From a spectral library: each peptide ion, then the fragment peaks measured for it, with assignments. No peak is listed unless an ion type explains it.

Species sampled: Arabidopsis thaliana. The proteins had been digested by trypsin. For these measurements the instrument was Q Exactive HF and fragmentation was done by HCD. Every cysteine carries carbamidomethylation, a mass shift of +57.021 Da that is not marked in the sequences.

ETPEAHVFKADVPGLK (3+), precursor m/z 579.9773
- '147.113','332' [y1]
- '203.103','412' [a2]
- '213.087','297' [b2-18]
- '231.097','180' [b2]
- '414.272','1000' [y4]
- '435.198','284' [internal-PEAH]
- '503.281','627' [y14^3+]
- '534.267','343' [internal-PEAHV]
- '605.854','193' [y11^2+]
- '628.369','168' [y6]
- '641.373','342' [y12^2+]
- '681.338','241' [internal-PEAHVF]
- '699.405','437' [y7]
- '705.891','237' [y13^2+]
- '754.419','794' [y14^2+]
- '827.500','223' [y8]
- '974.568','446' [y9]
- '1073.642','169' [y10]
Reliability: 99%